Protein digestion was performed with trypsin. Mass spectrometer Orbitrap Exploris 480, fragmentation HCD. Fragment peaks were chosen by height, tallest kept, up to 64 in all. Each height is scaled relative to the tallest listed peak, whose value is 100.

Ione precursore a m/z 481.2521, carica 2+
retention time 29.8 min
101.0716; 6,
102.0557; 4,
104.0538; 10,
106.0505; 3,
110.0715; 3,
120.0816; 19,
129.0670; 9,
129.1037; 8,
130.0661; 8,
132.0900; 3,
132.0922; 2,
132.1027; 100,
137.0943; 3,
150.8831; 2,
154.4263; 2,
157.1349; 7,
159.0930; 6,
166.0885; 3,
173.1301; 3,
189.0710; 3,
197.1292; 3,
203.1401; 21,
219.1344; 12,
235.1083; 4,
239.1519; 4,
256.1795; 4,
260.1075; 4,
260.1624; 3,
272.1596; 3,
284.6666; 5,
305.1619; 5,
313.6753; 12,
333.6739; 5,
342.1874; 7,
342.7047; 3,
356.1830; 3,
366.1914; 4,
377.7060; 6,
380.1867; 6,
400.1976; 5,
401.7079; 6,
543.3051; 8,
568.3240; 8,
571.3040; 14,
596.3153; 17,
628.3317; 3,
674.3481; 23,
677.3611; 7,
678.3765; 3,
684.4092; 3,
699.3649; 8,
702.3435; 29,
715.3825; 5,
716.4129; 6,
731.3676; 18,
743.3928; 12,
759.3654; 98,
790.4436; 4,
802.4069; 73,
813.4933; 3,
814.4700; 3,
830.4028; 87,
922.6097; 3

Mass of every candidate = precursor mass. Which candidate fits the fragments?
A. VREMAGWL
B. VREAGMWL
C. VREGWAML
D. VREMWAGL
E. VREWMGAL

Choice E, VREWMGAL.

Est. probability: 0.98
Fragment matches: internal GA-CO 101.07; E immonium 102.06; M immonium 104.05; internal GA 129.07; y1 132.10; W immonium 159.09; internal MG 189.07; y2 203.14; b2-NH3 239.15; b2 256.18; internal MGA 260.11; y3 260.16; b6(2+) 380.19; a4 543.31; b4 571.30; a5 674.35; b5 702.34; a6 731.37; b6 759.37; a7 802.41; b7 830.40